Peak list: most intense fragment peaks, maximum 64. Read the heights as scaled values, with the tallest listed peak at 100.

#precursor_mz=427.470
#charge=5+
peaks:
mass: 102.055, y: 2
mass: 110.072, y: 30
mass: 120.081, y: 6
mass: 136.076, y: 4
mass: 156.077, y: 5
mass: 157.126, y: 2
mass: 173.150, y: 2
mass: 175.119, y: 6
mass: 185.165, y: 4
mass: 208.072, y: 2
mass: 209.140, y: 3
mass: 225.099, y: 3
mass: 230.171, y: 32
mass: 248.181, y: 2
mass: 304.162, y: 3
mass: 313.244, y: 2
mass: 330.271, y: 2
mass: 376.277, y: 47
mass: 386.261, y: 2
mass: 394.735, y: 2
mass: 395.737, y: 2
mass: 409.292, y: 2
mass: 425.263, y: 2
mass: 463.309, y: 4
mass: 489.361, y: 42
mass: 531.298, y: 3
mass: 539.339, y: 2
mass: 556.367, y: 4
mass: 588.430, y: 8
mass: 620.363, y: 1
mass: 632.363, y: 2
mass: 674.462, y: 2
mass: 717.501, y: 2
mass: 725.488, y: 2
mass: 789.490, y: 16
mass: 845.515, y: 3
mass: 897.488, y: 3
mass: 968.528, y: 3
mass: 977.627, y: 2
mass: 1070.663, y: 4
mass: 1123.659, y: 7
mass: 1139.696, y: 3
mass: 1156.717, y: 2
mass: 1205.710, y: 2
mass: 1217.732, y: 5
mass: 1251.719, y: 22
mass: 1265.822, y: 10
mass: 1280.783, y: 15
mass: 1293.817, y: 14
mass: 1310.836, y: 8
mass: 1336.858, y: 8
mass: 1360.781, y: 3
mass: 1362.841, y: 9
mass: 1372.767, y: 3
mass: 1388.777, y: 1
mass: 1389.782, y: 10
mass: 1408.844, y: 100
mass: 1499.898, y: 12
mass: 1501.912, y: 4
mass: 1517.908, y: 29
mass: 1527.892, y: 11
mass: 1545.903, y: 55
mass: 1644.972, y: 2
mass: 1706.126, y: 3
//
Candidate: (+229.16)-SK(+229.16)DFK(+229.16)N(+0.98)HVIK(+229.16)
Est. probability: 99%
Modifications: a TMT 6/10/11-plex tag on the N-terminus, a TMT 6/10/11-plex tag on K2, a TMT 6/10/11-plex tag on K5, deamidation on N6 and a TMT 6/10/11-plex tag on K10; Formula: C87[13C]16H169N19[15N]4O24; Monoisotopic mass: 2132.3129 Da; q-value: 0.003; Organism: Homo sapiens; Measured neutral mass: 2132.314 Da
Matched peaks: 376.277 y1 | 489.361 y2 | 588.430 y3 | 725.488 y4 | 674.462 b2 | 789.490 b3 | 1293.817 b5 | 1408.844 b6 | 1545.903 b7 | 1644.972 b8 | 1527.892 b7-18 | 1265.822 a5 | 1517.908 a7 | 620.363 int K(+229.16)DF | 977.627 int K(+229.16)DFK(+229.16) | 110.072 imm H | 120.081 imm F | 230.171 tag ion

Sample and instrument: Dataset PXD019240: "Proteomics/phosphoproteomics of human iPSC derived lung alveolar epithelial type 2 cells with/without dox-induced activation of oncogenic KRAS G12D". The specimen is from Homo sapiens. Sample details: strain: iPSC line with NKX2-1 GFP and SFTPC tdTomato reporters; material: iPSC-derived alveolar epithelial type 2 cells; genotype: doxycycline-inducible KRAS G12D in AAVS1; extract: whole proteome; tmt mix: doxycycline vs vehicle. The proteins had been digested by trypsin. Instrument = Q Exactive HF-X. These are deconvoluted peaks, so an ion of higher charge, the precursor included, can appear at its 1+ m/z.